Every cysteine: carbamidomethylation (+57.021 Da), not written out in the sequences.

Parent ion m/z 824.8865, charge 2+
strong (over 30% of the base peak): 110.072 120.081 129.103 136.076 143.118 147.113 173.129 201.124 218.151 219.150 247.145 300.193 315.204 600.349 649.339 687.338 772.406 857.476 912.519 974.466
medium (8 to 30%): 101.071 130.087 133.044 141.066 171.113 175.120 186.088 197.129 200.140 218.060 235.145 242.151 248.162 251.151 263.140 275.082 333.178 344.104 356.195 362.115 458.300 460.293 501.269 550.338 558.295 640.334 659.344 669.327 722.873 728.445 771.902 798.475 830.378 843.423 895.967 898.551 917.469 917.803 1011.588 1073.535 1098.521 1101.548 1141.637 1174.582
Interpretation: CGGSLTVMNLDGEPAK, 99%
Elemental formula: C67H113N19O25S2
Error: -0.7 ppm
Neutral mass: 1647.758 Da
Residues the ladder does not order: C1-G2, N9-D11, G12-E13
Peak labels: y1 = 147.113; y2 = 218.151; y3 = 315.204; y5 = 501.269; y8 = 843.423; y9 = 974.466; y10 = 1073.535; y11 = 1174.582; b2 = 218.060; b3 = 275.082; b4 = 362.115; y1-H2O = 129.103; y1-NH3 = 130.087; y2-H2O = 200.140; y2-NH3 = 201.124; b4-H2O = 344.104; a1 = 133.044

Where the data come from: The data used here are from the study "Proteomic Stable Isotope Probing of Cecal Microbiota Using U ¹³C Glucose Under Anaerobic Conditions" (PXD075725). Experimental condition: organism: mouse cecal microbiota; treatment: 100% U-13C glucose labelling; medium: deoxygenated M9 medium with 0.3 g/L sodium thioglycolate; setting: anaerobic incubation. The proteins were cleaved with trypsin. Mass spectrometer Orbitrap Fusion Lumos, fragmentation HCD.